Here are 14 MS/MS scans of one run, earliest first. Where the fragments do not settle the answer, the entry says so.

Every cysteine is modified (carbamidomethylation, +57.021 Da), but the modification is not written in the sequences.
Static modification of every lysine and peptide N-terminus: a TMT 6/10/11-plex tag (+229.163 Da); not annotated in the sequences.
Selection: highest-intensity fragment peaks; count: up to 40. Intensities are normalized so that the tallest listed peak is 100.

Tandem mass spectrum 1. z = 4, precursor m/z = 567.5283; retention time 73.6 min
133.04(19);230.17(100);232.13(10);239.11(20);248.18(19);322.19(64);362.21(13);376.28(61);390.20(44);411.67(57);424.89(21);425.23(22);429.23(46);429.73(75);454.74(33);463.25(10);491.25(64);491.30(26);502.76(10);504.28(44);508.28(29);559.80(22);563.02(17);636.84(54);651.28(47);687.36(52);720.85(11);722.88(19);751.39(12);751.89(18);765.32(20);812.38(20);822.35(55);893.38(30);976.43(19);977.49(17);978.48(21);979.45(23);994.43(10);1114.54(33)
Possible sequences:
- CTCNGATHQVTCRDK picked at isotope +1 (secure, 99%)
PTMs: only the fixed ones
Formula: C84[13C]8H154N28[15N]2O30S3
Source protein: IgGFc-binding protein (FCGBP, Q9Y6R7)
Marked peaks: 376.28 -> y1 +K | 491.30 -> y2 +D | 454.74 -> y5++ +TCR | 504.28 -> y6++ +V | 636.84 -> y8++ +HQ | 424.89 -> y8+++ | 687.36 -> y9++ +T | 722.88 -> y10++ +A | 751.39 -> y11++ +G | 390.20 -> b1 +C | 491.25 -> b2 +T | 651.28 -> b3 +C | 765.32 -> b4 +N | 822.35 -> b5 +G | 893.38 -> b6 +A | 994.43 -> b7 +T | 559.80 -> y7-NH3++ | 362.21 -> a1 | 463.25 -> a2 | 563.02 -> precursor-NH3++++ | 239.11 -> int(TH) | 133.04 -> imm C(cam) | 230.17 -> cleaved tag | 425.23 -> y8+++ 13C | 751.89 -> y11++ 13C

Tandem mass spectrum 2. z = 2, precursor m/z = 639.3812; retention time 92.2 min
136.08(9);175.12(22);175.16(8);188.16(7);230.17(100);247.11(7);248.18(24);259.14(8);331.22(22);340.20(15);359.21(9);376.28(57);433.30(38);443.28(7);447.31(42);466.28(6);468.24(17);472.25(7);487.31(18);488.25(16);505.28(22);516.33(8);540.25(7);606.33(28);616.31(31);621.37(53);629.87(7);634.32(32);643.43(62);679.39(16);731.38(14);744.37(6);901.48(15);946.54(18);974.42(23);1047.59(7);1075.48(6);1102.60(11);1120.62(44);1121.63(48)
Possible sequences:
- TSSEPVAK picked at isotope +1 (secure, 99%)
PTMs: only the fixed ones
Formula: C50[13C]8H99N11[15N]2O18
Source protein: Protein bicaudal D homolog 1 (BICD1, Q96G01)
Marked peaks: 376.28 -> y1 +K | 447.31 -> y2 +A | 643.43 -> y4 +PV | 946.54 -> y7 +SSE | 331.22 -> b1 +T | 505.28 -> b3 +SS | 634.32 -> b4 +E | 731.38 -> b5 +P | 901.48 -> b7 +VA | 616.31 -> b4-H2O | 606.33 -> a4 | 629.87 -> precursor-H2O++ | 230.17 -> cleaved tag

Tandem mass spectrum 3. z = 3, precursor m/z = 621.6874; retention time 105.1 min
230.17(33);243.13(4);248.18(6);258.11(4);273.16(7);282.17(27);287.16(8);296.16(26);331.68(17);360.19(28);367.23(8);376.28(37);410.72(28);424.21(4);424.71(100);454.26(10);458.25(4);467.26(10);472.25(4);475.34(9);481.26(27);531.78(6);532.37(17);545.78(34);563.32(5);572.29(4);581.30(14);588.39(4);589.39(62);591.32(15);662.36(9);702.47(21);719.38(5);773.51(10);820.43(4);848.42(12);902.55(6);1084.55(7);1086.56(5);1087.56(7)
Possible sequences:
- HSHAGELEALGGVK (secure, 99%)
PTMs: only the fixed ones
Formula: C76[13C]8H137N21[15N]2O24
Source protein: Band 3 anion transport protein (SLC4A1, P02730)
Marked peaks: 376.28 -> y1 +K | 475.34 -> y2 +V | 532.37 -> y3 +G | 589.39 -> y4 +G | 702.47 -> y5 +L | 773.51 -> y6 +A | 902.55 -> y7 +E | 367.23 -> b1 +H | 454.26 -> b2 +S | 591.32 -> b3 +H | 296.16 -> b3++ | 662.36 -> b4 +A | 331.68 -> b4++ | 719.38 -> b5 +G | 360.19 -> b5++ | 848.42 -> b6 +E | 424.71 -> b6++ | 481.26 -> b7++ +L | 545.78 -> b8++ +E | 581.30 -> b9++ +A | 287.16 -> b3-H2O++ | 472.25 -> b7-H2O++ | 572.29 -> b9-H2O++ | 563.32 -> a3 | 820.43 -> a6 | 243.13 -> int(EL) | 258.11 -> int(AGE) | 230.17 -> cleaved tag

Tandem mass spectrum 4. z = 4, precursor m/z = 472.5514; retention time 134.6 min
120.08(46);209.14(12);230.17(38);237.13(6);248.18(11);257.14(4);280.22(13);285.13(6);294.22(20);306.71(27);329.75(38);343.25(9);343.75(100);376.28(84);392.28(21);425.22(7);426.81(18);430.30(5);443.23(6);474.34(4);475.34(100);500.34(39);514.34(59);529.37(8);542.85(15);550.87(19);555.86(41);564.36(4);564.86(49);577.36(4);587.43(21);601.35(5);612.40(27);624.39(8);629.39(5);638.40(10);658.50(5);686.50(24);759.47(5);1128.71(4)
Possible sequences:
- KVPPFTFHVK (secure, 99%)
PTMs: only the fixed ones
Formula: C84[13C]12H150N17[15N]3O18
Source protein: Caveolae-associated protein 1 (CAVIN1, Q6NZI2)
Cleavage: one end was not made by the enzyme
Marked peaks: 376.28 -> y1 +K | 475.34 -> y2 +V | 612.40 -> y3 +H | 306.71 -> y3++ | 759.47 -> y4 +F | 601.35 -> y8++ | 587.43 -> b1 +K | 294.22 -> b1++ | 686.50 -> b2 +V | 343.75 -> b2++ | 392.28 -> b3++ +P | 514.34 -> b5++ +PF | 1128.71 -> b6 +T | 564.86 -> b6++ | 638.40 -> b7++ +F | 555.86 -> b6-H2O++ | 629.39 -> b7-H2O++ | 658.50 -> a2 | 209.14 -> int(HV-CO) | 237.13 -> int(HV) | 257.14 -> int(FH-CO) | 285.13 -> int(FH) | 443.23 -> int(PPFT) | 120.08 -> imm F | 230.17 -> cleaved tag

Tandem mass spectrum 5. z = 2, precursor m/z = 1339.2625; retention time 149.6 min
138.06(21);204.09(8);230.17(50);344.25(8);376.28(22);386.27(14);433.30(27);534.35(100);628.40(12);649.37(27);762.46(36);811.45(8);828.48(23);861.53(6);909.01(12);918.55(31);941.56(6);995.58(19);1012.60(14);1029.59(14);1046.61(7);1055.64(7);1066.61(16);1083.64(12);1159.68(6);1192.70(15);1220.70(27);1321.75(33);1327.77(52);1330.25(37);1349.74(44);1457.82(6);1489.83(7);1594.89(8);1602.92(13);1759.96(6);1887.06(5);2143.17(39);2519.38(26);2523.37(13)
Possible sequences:
- RLEAELAAHEPAIQGVLDTGK picked at isotope +1 (secure, 99%)
PTMs: only the fixed ones
Formula: C112[13C]8H200N30[15N]2O36
Source protein: Spectrin alpha chain, non-erythrocytic 1 (SPTAN1, Q13813)
Marked peaks: 376.28 -> y1 +K | 433.30 -> y2 +G | 534.35 -> y3 +T | 649.37 -> y4 +D | 762.46 -> y5 +L | 861.53 -> y6 +V | 918.55 -> y7 +G | 1046.61 -> y8 +Q | 1159.68 -> y9 +I | 1327.77 -> y11 +PA | 386.27 -> b1 +R | 628.40 -> b3 +LE | 828.48 -> b5 +AE | 941.56 -> b6 +L | 1012.60 -> b7 +A | 1083.64 -> b8 +A | 1220.70 -> b9 +H | 1349.74 -> b10 +E | 2143.17 -> b18 | 1029.59 -> y8-NH3 | 811.45 -> b5-NH3 | 995.58 -> b7-NH3 | 1066.61 -> b8-NH3 | 1055.64 -> a8 | 1192.70 -> a9 | 1321.75 -> a10 | 1330.25 -> precursor-NH3++ | 230.17 -> cleaved tag

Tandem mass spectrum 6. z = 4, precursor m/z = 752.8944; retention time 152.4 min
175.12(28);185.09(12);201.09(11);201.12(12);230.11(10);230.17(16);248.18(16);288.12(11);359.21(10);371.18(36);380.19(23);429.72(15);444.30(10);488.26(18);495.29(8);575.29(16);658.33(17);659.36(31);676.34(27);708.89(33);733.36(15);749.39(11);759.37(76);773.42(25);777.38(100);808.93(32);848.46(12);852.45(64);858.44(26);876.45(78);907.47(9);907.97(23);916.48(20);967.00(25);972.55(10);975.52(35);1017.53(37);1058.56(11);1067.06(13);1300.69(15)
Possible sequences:
- EESTTVVTTQSAEVGAAETTLTELRR (secure, 99%)
PTMs: only the fixed ones
Formula: C122[13C]4H215N34[15N]O49
Source protein: Keratin, type I cytoskeletal 18 (KRT18, P05783)
Cleavage: one end was not made by the enzyme
Marked peaks: 175.12 -> y1 +R | 444.30 -> y3 +LR | 495.29 -> y8++ | 659.36 -> y12++ | 708.89 -> y13++ +V | 773.42 -> y14++ +E | 808.93 -> y15++ +A | 852.45 -> y16++ +S | 916.48 -> y17++ +Q | 967.00 -> y18++ +T | 1017.53 -> y19++ +T | 1067.06 -> y20++ +V | 359.21 -> b1 +E | 488.26 -> b2 +E | 575.29 -> b3 +S | 676.34 -> b4 +T | 777.38 -> b5 +T | 876.45 -> b6 +V | 975.52 -> b7 +V | 972.55 -> y8-NH3 | 1300.69 -> y12-NH3 | 907.47 -> y17-H2O++ | 907.97 -> y17-NH3++ | 658.33 -> b4-H2O | 759.37 -> b5-H2O | 858.44 -> b6-H2O | 1058.56 -> b8-H2O | 749.39 -> a5 | 848.46 -> a6 | 201.09 -> int(AE) | 201.12 -> int(TV) | 230.11 -> int(TQ) | 288.12 -> int(SAE) | 230.17 -> cleaved tag

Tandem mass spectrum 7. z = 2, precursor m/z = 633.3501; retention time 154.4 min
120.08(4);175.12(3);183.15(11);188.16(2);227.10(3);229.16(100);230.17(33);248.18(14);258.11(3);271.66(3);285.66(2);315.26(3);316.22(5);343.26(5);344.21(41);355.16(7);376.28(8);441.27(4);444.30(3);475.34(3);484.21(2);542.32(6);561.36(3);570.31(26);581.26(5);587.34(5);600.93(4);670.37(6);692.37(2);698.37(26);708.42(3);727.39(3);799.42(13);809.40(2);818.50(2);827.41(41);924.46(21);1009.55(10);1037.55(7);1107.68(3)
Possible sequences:
- NPEQEPIPI (secure, 99%)
PTMs: only the fixed ones
Formula: C54[13C]4H93N12[15N]O18
Source protein: Rho GTPase-activating protein 1 (ARHGAP1, Q07960)
Cleavage: one end was not made by the enzyme
Marked peaks: 229.16 -> y2 +PI | 344.21 -> b1 +N | 441.27 -> b2 +P | 570.31 -> b3 +E | 698.37 -> b4 +Q | 827.41 -> b5 +E | 924.46 -> b6 +P | 1037.55 -> b7 +I | 809.40 -> b5-H2O | 316.22 -> a1 | 542.32 -> a3 | 670.37 -> a4 | 799.42 -> a5 | 1009.55 -> a7 | 227.10 -> int(PE) | 258.11 -> int(EQ) | 355.16 -> int(PEQ) | 484.21 -> int(PEQE) | 581.26 -> int(PEQEP) | 230.17 -> cleaved tag

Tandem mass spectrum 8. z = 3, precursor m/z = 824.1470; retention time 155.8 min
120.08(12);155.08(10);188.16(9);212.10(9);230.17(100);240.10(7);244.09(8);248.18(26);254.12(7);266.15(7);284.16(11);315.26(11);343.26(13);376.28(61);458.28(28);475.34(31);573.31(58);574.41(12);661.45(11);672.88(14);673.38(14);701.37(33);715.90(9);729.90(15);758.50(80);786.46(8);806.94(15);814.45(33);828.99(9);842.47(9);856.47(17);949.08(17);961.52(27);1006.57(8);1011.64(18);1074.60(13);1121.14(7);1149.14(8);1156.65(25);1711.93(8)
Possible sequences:
- LDDQIFLNRNPGVPSVVK picked at isotope +1 (secure, 99%)
PTMs: only the fixed ones
Formula: C106[13C]8H187N27[15N]2O31
Source protein: Regulatory-associated protein of mTOR (RPTOR, Q8N122)
Marked peaks: 376.28 -> y1 +K | 475.34 -> y2 +V | 574.41 -> y3 +V | 661.45 -> y4 +S | 758.50 -> y5 +P | 1011.64 -> y8 +PGV | 1006.57 -> y16++ | 343.26 -> b1 +L | 458.28 -> b2 +D | 573.31 -> b3 +D | 701.37 -> b4 +Q | 814.45 -> b5 +I | 961.52 -> b6 +F | 1074.60 -> b7 +L | 672.88 -> b9++ +NR | 729.90 -> b10++ +N | 806.94 -> b12++ +PG | 1711.93 -> b13 +V | 856.47 -> b13++ | 315.26 -> a1 | 673.38 -> a4 | 786.46 -> a5 | 155.08 -> int(PG) | 212.10 -> int(NP) | 244.09 -> int(DQ) | 266.15 -> int(VPS-H2O) | 284.16 -> int(VPS) | 120.08 -> imm F | 230.17 -> cleaved tag

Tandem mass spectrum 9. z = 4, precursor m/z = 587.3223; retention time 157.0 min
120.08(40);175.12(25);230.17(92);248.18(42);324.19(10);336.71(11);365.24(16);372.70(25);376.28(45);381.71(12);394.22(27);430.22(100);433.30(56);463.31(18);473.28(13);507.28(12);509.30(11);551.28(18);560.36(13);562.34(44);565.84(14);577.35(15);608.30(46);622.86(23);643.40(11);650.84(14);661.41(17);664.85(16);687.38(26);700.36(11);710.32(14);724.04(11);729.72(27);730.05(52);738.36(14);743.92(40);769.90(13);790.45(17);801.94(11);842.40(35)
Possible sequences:
- WGRDDIENIAREVEGK picked at isotope +1 (secure, 99%)
PTMs: only the fixed ones
Formula: C96[13C]8H167N27[15N]2O32
Source protein: SWI/SNF-related matrix-associated actin-dependent regulator of chromatin subfamily A member 5 (SMARCA5, O60264)
Marked peaks: 376.28 -> y1 +K | 433.30 -> y2 +G | 562.34 -> y3 +E | 661.41 -> y4 +V | 790.45 -> y5 +E | 509.30 -> y7++ +AR | 565.84 -> y8++ +I | 622.86 -> y9++ +N | 687.38 -> y10++ +E | 743.92 -> y11++ +I | 372.70 -> b4++ | 430.22 -> b5++ +D | 551.28 -> b7++ +IE | 608.30 -> b8++ +N | 664.85 -> b9++ +I | 700.36 -> b10++ +A | 643.40 -> y4-H2O | 842.40 -> b5-NH3 | 769.90 -> b11-NH3++ | 230.17 -> cleaved tag

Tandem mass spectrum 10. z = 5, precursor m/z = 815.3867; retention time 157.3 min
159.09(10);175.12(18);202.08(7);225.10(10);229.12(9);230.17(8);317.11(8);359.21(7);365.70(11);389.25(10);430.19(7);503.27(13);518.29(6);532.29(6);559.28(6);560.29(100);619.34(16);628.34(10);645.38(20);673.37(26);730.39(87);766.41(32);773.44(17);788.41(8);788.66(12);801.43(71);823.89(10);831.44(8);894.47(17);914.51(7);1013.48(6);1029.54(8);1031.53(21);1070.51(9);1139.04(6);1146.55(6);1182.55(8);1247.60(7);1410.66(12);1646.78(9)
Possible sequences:
- EGSGIGAIDSNLDWSHNFTNM[Oxidation]LGYTDHQFTELTR picked at isotope +1 (favoured, 80%)
- EGSGIGAIDSNLDW[Oxidation]SHNFTNMLGYTDHQFTELTR picked at isotope +1 (outside chance, 10%)
Source protein: Citrate synthase, mitochondrial (CS, O75390)
Marked peaks (best match): 175.12 -> y1 +R | 389.25 -> y3 +LT | 518.29 -> y4 +E | 619.34 -> y5 +T | 766.41 -> y6 +F | 894.47 -> y7 +Q | 1031.53 -> y8 +H | 1146.55 -> y9 +D | 1247.60 -> y10 +T | 1410.66 -> y11 +Y | 359.21 -> b1 +E | 503.27 -> b3 +GS | 560.29 -> b4 +G | 673.37 -> b5 +I | 730.39 -> b6 +G | 801.43 -> b7 +A | 914.51 -> b8 +I | 1029.54 -> b9 +D | 532.29 -> a4 | 645.38 -> a5 | 773.44 -> a7 | 202.08 -> int(SN) | 225.10 -> int(SH) | 229.12 -> int(ID) | 317.11 -> int(DSN) | 430.19 -> int(IDSN) | 159.09 -> imm W | 230.17 -> cleaved tag

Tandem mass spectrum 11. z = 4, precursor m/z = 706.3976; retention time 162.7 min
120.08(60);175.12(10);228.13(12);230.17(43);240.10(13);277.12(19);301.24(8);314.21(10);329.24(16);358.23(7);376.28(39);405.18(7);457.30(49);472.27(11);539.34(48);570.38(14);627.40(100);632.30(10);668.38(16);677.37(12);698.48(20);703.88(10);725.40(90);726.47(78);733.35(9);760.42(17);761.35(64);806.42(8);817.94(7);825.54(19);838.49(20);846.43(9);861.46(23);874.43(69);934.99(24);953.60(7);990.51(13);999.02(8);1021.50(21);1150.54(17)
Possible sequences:
- VQIGVVQFSDINKEEFQLNR picked at isotope +1 (secure, 99%)
PTMs: only the fixed ones
Formula: C121[13C]8H207N31[15N]2O37
Source protein: Collagen alpha-6(VI) chain (COL6A6, A6NMZ7)
Marked peaks: 175.12 -> y1 +R | 677.37 -> y5 | 806.42 -> y6 +E | 703.88 -> y9++ +NKE | 760.42 -> y10++ +I | 817.94 -> y11++ +D | 861.46 -> y12++ +S | 934.99 -> y13++ +F | 999.02 -> y14++ +Q | 329.24 -> b1 +V | 457.30 -> b2 +Q | 570.38 -> b3 +I | 627.40 -> b4 +G | 726.47 -> b5 +V | 825.54 -> b6 +V | 953.60 -> b7 +Q | 990.51 -> y14-NH3++ | 301.24 -> a1 | 698.48 -> a5 | 228.13 -> int(VQ) | 277.12 -> int(EF) | 405.18 -> int(EFQ) | 120.08 -> imm F | 230.17 -> cleaved tag

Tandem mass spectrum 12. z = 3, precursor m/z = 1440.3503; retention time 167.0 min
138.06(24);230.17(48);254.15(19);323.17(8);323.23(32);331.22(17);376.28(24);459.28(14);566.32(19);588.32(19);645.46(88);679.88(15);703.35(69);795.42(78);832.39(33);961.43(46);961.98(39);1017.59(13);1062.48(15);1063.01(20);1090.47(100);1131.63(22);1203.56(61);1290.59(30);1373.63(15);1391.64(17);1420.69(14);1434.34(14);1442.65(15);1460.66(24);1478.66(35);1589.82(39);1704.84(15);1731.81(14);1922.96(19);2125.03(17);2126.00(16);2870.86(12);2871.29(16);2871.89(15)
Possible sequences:
- TQEDEEEISTSPGVSEFVSDAFDACNLNQEDLRK picked at isotope +1 (secure, 99%)
PTMs: only the fixed ones
Formula: C176[13C]8H287N45[15N]2O70S
Source protein: Synapse-associated protein 1 (SYAP1, Q96A49)
Marked peaks: 376.28 -> y1 +K | 645.46 -> y3 +LR | 323.23 -> y3++ | 1017.59 -> y6 +QED | 1131.63 -> y7 +N | 566.32 -> y7++ | 679.88 -> y9++ +NL | 1589.82 -> y11 +AC | 795.42 -> y11++ | 1704.84 -> y12 +D | 1922.96 -> y14 +AF | 961.98 -> y14++ | 2125.03 -> y16 +SD | 1063.01 -> y16++ | 1420.69 -> y23++ | 331.22 -> b1 +T | 459.28 -> b2 +Q | 588.32 -> b3 +E | 703.35 -> b4 +D | 832.39 -> b5 +E | 961.43 -> b6 +E | 1090.47 -> b7 +E | 1203.56 -> b8 +I | 1290.59 -> b9 +S | 1391.64 -> b10 +T | 1478.66 -> b11 +S | 1731.81 -> b14 +PGV | 1373.63 -> b10-H2O | 1460.66 -> b11-H2O | 1062.48 -> a7 | 1434.34 -> precursor-NH3+++ | 254.15 -> int(PGV) | 230.17 -> cleaved tag

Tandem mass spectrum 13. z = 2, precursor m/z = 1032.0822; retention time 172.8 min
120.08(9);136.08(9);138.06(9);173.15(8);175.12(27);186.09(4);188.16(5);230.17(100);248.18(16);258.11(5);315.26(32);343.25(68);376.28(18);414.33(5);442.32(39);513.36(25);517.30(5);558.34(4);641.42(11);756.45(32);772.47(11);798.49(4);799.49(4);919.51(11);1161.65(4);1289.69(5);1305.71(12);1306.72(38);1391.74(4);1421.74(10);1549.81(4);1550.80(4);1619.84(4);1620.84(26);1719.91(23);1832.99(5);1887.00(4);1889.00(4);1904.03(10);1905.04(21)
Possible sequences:
- LVAQDYLQETLGQVVR picked at isotope +2 (uncertain, 60%)
- LVAQDYLQ[Deamidated]ETLGQVVR picked at isotope +1 (outside chance, 35%)
Source protein: RAS protein activator like-3 (RASAL3, Q86YV0)
Marked peaks (best match): 175.12 -> y1 +R | 558.34 -> y5 | 772.47 -> y7 +TL | 1305.71 -> y11 | 1619.84 -> y14 +AQD | 343.25 -> b1 +L | 442.32 -> b2 +V | 513.36 -> b3 +A | 641.42 -> b4 +Q | 756.45 -> b5 +D | 919.51 -> b6 +Y | 1289.69 -> b9 +LQE | 315.26 -> a1 | 414.33 -> a2 | 186.09 -> int(GQ) | 258.11 -> int(QE) | 136.08 -> imm Y | 230.17 -> cleaved tag | 1306.72 -> y11 13C | 1620.84 -> y14 13C

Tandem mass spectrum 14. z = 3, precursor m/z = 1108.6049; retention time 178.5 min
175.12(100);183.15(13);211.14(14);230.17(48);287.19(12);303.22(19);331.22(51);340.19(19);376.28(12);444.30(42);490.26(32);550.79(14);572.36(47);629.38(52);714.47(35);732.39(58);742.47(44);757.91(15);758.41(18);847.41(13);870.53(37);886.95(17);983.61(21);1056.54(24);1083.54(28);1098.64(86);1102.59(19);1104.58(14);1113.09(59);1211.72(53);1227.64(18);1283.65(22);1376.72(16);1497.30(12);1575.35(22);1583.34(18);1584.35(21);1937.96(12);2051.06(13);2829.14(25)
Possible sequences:
- TLQGLQLDLPLEEETLSLPRDLESLDR picked at isotope +1 (secure, 99%)
PTMs: only the fixed ones
Formula: C142[13C]4H245N36[15N]O50
Source protein: Laminin subunit beta-3 (LAMB3, Q13751)
Marked peaks: 175.12 -> y1 +R | 490.26 -> y4 +SLD | 732.39 -> y6 +LE | 847.41 -> y7 +D | 550.79 -> y9++ +PR | 757.91 -> y13++ | 886.95 -> y15++ +EE | 1056.54 -> y18++ +PLE | 1113.09 -> y19++ +L | 331.22 -> b1 +T | 444.30 -> b2 +L | 572.36 -> b3 +Q | 629.38 -> b4 +G | 742.47 -> b5 +L | 870.53 -> b6 +Q | 983.61 -> b7 +L | 1098.64 -> b8 +D | 1211.72 -> b9 +L | 1083.54 -> y9-NH3 | 1283.65 -> y11-NH3 | 1104.58 -> y19-NH3++ | 303.22 -> a1 | 714.47 -> a5 | 1102.59 -> precursor-NH3+++ | 183.15 -> int(LP-CO) | 211.14 -> int(LP) | 340.19 -> int(PLE) | 230.17 -> cleaved tag | 758.41 -> y13++ 13C

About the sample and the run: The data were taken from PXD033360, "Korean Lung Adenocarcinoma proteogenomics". Species: Homo sapiens. Sample conditions: material: lung tissue; clinical group: never-smoker lung adenocarcinoma without EGFR or ALK alteration; extract: tryptic peptides, high-pH reversed-phase fraction, global proteome; fraction: 10. Digested with trypsin. The fragmentation method was HCD, and the measurements were made on Q Exactive.